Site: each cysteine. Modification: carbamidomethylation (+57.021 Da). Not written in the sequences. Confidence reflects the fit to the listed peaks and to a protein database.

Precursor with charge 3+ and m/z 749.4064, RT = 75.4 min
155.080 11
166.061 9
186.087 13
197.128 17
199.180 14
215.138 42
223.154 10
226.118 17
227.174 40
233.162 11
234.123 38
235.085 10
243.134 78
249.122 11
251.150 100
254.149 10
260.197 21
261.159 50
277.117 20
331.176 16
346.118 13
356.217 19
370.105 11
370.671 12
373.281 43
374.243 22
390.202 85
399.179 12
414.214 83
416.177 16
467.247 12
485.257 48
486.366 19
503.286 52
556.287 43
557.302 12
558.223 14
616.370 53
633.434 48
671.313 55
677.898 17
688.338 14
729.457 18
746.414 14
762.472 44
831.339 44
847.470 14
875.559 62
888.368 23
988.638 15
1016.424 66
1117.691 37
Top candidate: LHYAADCGQLEILEFLLLK 0.90
Modified residues: only the fixed ones; Chemical formula: C104H164N24O29S; Monoisotopic mass: 2245.1817 Da; Precursor error: +7.0 ppm; Intensity explained: 81%; Bond coverage: 15 of 18; Specificity: one end was not made by the enzyme
Interpreted peaks:
186.087 internal GQ
199.180 internal IL-CO
215.138 internal LE-CO
223.154 a2
227.174 internal IL
233.162 internal FL-CO
234.123 b4-H2O²⁺
243.134 internal LE
249.122 internal EF-CO
251.150 b2
260.197 y2
261.159 internal FL
277.117 internal EF
346.118 internal CGQ
356.217 internal LEI
373.281 y3
374.243 internal FLL
390.202 internal LEF
414.214 b3
416.177 b7²⁺
485.257 internal EILE
486.366 y4
503.286 internal ILEF
556.287 b5
633.434 y5
671.313 b6
762.472 y6
831.339 b7
875.559 y7
888.368 b8
988.638 y8
1016.424 b9
1117.691 y9

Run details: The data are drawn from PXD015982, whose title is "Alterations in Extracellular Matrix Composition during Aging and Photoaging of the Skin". Sample: Homo sapiens. The study examines how intrinsic aging and photoaging change the proteomic composition of the human dermal extracellular matrix. Skin from six donors in two groups (likely young and aged) was sampled at the hip, the inner arm (sun-protected) and the forearm (sun-exposed). Each sample was split into sequential cellular, soluble ECM and insoluble ECM fractions, which were analysed separately. The sample: material: skin, inner arm (sun-protected); extract: cellular fraction (NaCl/CHAPS). enzyme=trypsin. Instrument: LTQ Orbitrap Velos.